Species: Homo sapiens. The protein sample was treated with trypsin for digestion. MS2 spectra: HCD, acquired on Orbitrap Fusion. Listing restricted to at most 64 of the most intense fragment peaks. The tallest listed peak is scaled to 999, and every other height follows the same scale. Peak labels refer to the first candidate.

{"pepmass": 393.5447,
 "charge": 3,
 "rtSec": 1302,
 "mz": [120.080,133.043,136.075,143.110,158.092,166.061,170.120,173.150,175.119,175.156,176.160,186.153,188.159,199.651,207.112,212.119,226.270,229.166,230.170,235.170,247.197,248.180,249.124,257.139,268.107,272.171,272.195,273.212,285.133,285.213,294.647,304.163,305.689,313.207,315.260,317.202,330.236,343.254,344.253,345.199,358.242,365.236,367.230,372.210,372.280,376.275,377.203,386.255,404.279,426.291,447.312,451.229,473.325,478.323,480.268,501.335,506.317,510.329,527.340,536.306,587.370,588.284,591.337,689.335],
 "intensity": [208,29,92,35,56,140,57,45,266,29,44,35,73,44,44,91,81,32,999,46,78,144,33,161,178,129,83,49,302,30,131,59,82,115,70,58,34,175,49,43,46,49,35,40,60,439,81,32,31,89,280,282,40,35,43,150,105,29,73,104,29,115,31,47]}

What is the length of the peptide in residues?
Number of residues: 7.

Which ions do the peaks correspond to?
175.12 (y1+ +R), 304.16 (y2+ +E), 451.23 (y3+ +F), 588.28 (y4+ +H), 294.65 (y4++), 689.34 (y5+ +T), 377.20 (b1+ +(+229.16)-M(+15.99)), 591.34 (b3+ +IT), 158.09 (y1-NH3+), 426.29 (b2-CH4SO+), 527.34 (b3-CH4SO+), 372.21 (p-CH4SO+++), 120.08 (imm. F), 230.17 (cleaved tag)

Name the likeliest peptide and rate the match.
1. (+229.16)-M(+15.99)ITHFER (0.99)

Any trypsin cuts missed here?
Missed cleavages: none.